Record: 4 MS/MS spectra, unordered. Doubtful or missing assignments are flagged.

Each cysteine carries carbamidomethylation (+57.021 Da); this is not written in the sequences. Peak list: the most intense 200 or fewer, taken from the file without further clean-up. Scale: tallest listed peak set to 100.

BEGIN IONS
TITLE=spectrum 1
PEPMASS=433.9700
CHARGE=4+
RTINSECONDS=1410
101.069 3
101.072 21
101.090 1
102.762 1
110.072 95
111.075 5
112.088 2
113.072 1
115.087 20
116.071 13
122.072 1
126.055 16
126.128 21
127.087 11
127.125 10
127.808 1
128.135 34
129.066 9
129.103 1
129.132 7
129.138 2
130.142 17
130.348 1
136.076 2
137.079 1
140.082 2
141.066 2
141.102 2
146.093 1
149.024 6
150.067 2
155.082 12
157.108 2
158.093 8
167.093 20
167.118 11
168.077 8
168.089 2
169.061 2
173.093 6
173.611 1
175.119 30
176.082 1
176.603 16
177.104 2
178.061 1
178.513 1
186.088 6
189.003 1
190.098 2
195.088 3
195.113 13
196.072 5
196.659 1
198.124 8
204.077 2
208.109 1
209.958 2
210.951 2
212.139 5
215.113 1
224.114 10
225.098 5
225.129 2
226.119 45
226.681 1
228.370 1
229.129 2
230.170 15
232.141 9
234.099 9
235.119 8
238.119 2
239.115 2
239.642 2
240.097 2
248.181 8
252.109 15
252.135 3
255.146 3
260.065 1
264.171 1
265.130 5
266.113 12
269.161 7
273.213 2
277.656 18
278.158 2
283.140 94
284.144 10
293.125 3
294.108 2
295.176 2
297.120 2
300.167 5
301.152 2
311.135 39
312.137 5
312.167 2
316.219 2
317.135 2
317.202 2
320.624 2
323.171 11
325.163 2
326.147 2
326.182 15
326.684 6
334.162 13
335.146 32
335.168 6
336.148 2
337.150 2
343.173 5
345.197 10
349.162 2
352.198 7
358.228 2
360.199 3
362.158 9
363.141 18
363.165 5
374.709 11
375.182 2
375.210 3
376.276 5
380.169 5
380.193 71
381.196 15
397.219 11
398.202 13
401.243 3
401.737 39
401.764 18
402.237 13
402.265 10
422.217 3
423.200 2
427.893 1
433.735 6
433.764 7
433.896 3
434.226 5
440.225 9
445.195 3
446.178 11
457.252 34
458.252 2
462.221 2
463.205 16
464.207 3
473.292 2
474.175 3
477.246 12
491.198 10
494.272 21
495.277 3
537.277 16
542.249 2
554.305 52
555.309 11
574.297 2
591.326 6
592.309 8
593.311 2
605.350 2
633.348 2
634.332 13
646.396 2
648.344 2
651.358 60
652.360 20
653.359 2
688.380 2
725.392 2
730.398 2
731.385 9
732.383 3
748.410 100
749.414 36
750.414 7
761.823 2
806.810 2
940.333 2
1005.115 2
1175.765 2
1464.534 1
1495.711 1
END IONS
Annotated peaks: 101.072 immonium Q | 110.072 immonium H | 111.075 immonium H 13C | 112.088 immonium R-NH3 | 127.087 internal GP-CO | 155.082 internal GP | 157.108 y1-H2O | 158.093 y1-NH3 | 167.093 internal GH-CO | 167.118 internal PP-CO | 175.119 y1 | 186.088 internal QG | 195.088 internal GH | 195.113 internal PP | 198.124 a2 | 208.109 b2-H2O | 215.113 y2-NH3 | 226.119 b2 | 229.129 y4^2 | 232.141 y2 | 235.119 internal HP | 252.109 internal GGH | 252.135 internal GPP | 255.146 a3 | 265.130 b3-H2O | 266.113 b3-NH3 | 277.656 y5^2 | 278.158 y5^2 13C | 283.140 b3 | 284.144 b3 13C | 323.171 internal PPQ | 326.182 y6^2 | 326.684 y6^2 13C | 343.173 y3-NH3 | 349.162 internal GGHP | 352.198 a4 | 360.199 y3 | 374.709 y7^2 | 375.210 y7^2 13C | 380.169 internal QGGH | 380.193 b4 | 381.196 b4 13C | 440.225 y4-NH3 | 457.252 y4 | 458.252 y4 13C | 477.246 b5 | 537.277 y5-NH3 | 554.305 y5 | 555.309 y5 13C | 574.297 internal PPPPQG | 634.332 y6-NH3 | 651.358 y6 | 652.360 y6 13C | 653.359 y6 13C2 | 731.385 y7-NH3 | 732.383 y7-NH3 13C | 748.410 y7 | 749.414 y7 13C | 750.414 y7 13C2
Hits:
  PQGPPQQGGHPPPPQGR picked at isotope +1 (confidence 0.40)
  PQGPPQQ(deam)GGHPPPPQGR (confidence 0.25)
  PQGPPQ(deam)QGGHPPPPQGR (confidence 0.20)

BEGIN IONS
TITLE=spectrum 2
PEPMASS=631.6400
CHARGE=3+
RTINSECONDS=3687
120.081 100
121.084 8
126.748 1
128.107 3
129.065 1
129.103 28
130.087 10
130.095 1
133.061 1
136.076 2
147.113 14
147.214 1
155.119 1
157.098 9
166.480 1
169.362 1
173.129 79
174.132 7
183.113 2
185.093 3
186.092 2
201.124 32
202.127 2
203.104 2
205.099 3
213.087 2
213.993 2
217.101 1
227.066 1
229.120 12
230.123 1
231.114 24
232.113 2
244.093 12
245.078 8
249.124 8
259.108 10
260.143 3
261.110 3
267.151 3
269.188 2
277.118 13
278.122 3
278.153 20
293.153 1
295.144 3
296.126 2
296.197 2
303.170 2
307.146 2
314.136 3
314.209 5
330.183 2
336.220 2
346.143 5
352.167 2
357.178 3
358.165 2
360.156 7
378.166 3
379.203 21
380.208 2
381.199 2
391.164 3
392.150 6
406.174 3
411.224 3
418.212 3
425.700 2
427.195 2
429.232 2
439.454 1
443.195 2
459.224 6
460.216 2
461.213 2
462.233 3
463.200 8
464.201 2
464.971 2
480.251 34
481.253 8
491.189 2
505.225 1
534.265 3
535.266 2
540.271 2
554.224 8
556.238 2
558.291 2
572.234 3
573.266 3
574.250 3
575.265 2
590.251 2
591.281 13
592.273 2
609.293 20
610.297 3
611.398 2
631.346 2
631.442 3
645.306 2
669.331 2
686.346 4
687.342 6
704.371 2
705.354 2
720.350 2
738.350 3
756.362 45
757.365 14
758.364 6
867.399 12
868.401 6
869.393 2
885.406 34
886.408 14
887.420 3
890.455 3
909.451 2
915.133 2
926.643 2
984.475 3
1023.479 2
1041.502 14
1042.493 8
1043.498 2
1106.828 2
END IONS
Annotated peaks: 120.081 immonium F | 121.084 immonium F 13C | 129.103 y1-H2O | 130.087 y1-NH3 | 147.113 y1 | 157.098 internal GV | 173.129 a2 | 174.132 a2 13C | 183.113 b2-H2O | 185.093 internal TT-H2O | 201.124 b2 | 202.127 b2 13C | 203.104 internal TT | 205.099 internal FG | 229.120 internal ID | 230.123 internal ID 13C | 232.113 y4-NH3^2 | 245.078 internal DQ(deam) | 249.124 internal Q(deam)F-CO | 260.143 y2-H2O | 267.151 internal FF-CO | 277.118 internal Q(deam)F | 278.122 internal Q(deam)F 13C | 278.153 y2 | 295.144 internal FF | 296.197 b3-H2O | 314.209 b3 | 352.167 internal FFG | 358.165 internal IDQ(deam) | 360.156 internal FET-H2O | 378.166 internal FET | 379.203 y3 | 380.208 y3 13C | 392.150 internal DQ(deam)F | 411.224 b4-H2O | 429.232 b4 | 480.251 y4 | 481.253 y4 13C | 540.271 b5-H2O | 591.281 y5-H2O | 592.273 y5-NH3 | 609.293 y5 | 610.297 y5 13C | 687.342 b6-H2O | 705.354 b6 | 738.350 y6-H2O | 756.362 y6 | 757.365 y6 13C | 758.364 y6 13C2 | 867.399 y7-H2O | 868.401 y7-H2O 13C | 885.406 y7 | 886.408 y7 13C | 984.475 y8 | 1023.479 y9-H2O | 1041.502 y9
Hits:
  SLIDQ(deam)FFGVEFETTMK (confidence 0.95)
Formula: C87H129N17O28S | Error: +3.6 ppm | Order not fixed by the main ion series: S1-L2, Q5-F6

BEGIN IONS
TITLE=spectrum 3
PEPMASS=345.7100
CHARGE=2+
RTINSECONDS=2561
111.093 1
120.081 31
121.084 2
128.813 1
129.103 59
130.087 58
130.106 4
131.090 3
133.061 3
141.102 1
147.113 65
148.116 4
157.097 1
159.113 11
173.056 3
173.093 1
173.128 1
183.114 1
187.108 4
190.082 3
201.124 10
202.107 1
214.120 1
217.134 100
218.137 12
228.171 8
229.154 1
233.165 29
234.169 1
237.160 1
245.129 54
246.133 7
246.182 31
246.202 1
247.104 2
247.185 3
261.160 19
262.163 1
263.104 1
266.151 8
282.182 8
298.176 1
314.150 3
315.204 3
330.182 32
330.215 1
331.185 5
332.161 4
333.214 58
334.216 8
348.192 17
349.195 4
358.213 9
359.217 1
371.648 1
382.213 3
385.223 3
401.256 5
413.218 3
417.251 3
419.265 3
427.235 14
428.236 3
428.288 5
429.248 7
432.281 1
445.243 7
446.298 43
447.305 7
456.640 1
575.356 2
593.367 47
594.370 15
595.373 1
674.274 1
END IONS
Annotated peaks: 120.081 immonium F | 121.084 immonium F 13C | 129.103 y1-H2O | 130.087 y1-NH3 | 130.106 y1-H2O 13C | 131.090 y1-NH3 13C | 147.113 y1 | 148.116 y1 13C | 159.113 internal SV-CO | 173.128 internal IS-CO | 183.114 internal IS-H2O | 187.108 internal SV | 201.124 internal IS | 217.134 a2 | 218.137 a2 13C | 228.171 y2-H2O | 229.154 y2-NH3 | 233.165 internal FI-CO | 234.169 internal FI-CO 13C | 245.129 b2 | 246.133 b2 13C | 246.182 y2 | 247.185 y2 13C | 261.160 internal FI | 262.163 internal FI 13C | 315.204 y3-H2O | 330.182 internal FIS-H2O | 330.215 a3 | 331.185 internal FIS-H2O 13C | 333.214 y3 | 334.216 y3 13C | 348.192 internal FIS | 349.195 internal FIS 13C | 358.213 b3 | 359.217 b3 13C | 417.251 a4 | 427.235 b4-H2O | 428.236 b4-H2O 13C | 428.288 y4-H2O | 445.243 b4 | 446.298 y4 | 447.305 y4 13C | 575.356 y5-H2O | 593.367 y5 | 594.370 y5 13C | 595.373 y5 13C2
Hits:
  PFISVK (confidence 0.90)
Formula: C34H55N7O8 | Error: -8.3 ppm | Order not fixed by the main ion series: none

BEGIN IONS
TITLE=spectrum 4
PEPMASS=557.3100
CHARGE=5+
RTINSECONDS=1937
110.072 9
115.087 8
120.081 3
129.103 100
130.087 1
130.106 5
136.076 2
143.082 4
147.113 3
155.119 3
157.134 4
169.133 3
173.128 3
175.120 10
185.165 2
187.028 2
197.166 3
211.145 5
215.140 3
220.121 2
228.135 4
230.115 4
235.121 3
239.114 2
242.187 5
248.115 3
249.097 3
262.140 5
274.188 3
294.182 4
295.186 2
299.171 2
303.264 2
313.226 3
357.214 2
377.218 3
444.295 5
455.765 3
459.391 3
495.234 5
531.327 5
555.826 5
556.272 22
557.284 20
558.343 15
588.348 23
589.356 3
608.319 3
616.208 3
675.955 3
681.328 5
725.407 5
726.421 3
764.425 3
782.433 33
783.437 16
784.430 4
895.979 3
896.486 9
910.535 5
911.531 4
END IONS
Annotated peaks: 110.072 immonium H | 175.120 y1 | 242.187 b2 | 274.188 y2 | 294.182 internal PPV | 313.226 b3 | 357.214 internal AALT | 444.295 y4 | 455.765 y9^2 | 495.234 internal TQQH | 531.327 y5 | 588.348 y6 | 589.356 y6 13C | 725.407 y7 | 764.425 y8-H2O | 782.433 y8 | 783.437 y8 13C | 895.979 y18^2 | 896.486 y18^2 13C | 910.535 y9
Hits:
  LKAALTQQHPPVTNGDTVKGHGSGLVR picked at isotope +1 (confidence 0.90)
Formula: C120H201N39O37 | Order not fixed by the main ion series: L1-K2, A4-H9, P10-V18, G24-L25

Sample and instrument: The sample was sourced from Homo sapiens. Proteolysis was carried out with trypsin. Precursor fragmentation: HCD.